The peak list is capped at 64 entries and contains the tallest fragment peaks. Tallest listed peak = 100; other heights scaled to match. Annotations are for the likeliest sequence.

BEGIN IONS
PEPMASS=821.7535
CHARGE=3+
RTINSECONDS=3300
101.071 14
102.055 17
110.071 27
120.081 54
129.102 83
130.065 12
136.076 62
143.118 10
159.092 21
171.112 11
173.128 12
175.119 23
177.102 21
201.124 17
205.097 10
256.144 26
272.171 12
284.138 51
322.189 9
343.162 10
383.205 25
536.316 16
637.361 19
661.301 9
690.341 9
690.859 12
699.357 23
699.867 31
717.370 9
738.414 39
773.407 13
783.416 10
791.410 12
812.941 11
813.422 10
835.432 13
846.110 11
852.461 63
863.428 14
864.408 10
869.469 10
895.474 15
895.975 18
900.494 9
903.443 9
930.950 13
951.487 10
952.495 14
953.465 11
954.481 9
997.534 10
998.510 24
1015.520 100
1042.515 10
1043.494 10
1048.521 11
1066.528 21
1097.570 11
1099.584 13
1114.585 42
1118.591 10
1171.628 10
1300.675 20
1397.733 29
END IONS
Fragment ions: 175.119 (y1 +R), 322.189 (y2 +F), 536.316 (y4 +TI), 637.361 (y5 +T), 738.414 (y6 +T), 852.461 (y7 +N), 1015.520 (y8 +Y), 1114.585 (y9 +V), 1300.675 (y10 +W), 1397.733 (y11 +P), 699.357 (y11++), 791.410 (y13++ +LA), 205.097 (b2 +GF), 1066.528 (b10), 835.432 (y7-NH3), 998.510 (y8-NH3), 1097.570 (y9-NH3), 690.859 (y11-NH3++), 1048.521 (b10-H2O), 177.102 (a2), 256.144 (int(PW-CO)), 284.138 (int(PW)), 343.162 (int(NEV)), 383.205 (int(PWV)), 102.055 (E immonium), 120.081 (F immonium), 136.076 (Y immonium), 159.092 (W immonium)
Best hit: GFTSNEVFLAPWVYNTTTIFR - 0.99
Modified residues: none | Calculated mass: 2462.2270 Da | Precursor mass error: +4.7 ppm | Matched intensity: 60% | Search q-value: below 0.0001 | Species: Akkermansia muciniphila

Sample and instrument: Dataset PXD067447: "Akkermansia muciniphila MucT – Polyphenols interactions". The sample was prepared from Akkermansia muciniphila ATCC BAA-835. Recorded for this sample: strain: MucT (ATCC BAA-835); material: cells; medium: basal medium; treatment: vehicle control; time: 12 h. Proteolysis: trypsin. The instrument was Orbitrap Exploris 480, and the fragmentation method was HCD.